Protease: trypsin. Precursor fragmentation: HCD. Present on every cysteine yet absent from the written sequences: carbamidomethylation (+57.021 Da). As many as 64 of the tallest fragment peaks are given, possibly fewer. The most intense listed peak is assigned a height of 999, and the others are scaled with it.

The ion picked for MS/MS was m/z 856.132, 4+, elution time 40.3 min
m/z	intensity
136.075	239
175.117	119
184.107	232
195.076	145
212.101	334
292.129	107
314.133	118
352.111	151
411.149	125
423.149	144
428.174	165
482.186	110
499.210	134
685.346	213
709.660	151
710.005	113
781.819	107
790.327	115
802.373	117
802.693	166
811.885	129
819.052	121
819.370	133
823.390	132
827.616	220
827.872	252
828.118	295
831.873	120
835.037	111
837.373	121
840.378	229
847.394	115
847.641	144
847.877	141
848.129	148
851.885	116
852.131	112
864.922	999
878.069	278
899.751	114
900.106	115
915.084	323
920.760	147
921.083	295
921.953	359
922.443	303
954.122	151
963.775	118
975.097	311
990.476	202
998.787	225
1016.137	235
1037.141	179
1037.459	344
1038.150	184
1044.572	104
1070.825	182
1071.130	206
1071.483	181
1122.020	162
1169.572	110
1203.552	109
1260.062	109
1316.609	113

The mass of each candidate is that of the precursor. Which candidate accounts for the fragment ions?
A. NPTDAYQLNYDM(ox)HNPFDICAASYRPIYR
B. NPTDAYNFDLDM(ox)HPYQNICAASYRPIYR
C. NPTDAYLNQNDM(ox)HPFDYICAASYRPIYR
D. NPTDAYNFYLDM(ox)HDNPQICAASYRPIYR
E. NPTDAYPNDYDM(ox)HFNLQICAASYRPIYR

Candidate A.

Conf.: confident
Peak assignments: 175.117 is y1 | 685.346 is y11 2+ | 864.922 is y14 2+ | 921.953 is y15 2+ | 990.476 is y16 2+ | 709.660 is y17 3+ | 802.373 is y19 3+ | 1260.062 is y20 2+ | 840.378 is y20 3+ | 1316.609 is y21 2+ | 878.069 is y21 3+ | 920.760 is y22 3+ | 975.097 is y23 3+ | 998.787 is y24 3+ | 1037.141 is y25 3+ | 1070.825 is y26 3+ | 212.101 is b2 | 428.174 is b4 | 499.210 is b5 | 790.327 is b7 | 195.076 is b2-NH3 | 411.149 is b4-NH3 | 482.186 is b5-NH3 | 781.819 is b13-NH3 2+ | 184.107 is a2 | 851.885 is p-NH3 4+ | 292.129 is YQ internal | 314.133 is PTD internal | 136.075 is imm(Y) | 852.131 is p-NH3 4+ isotope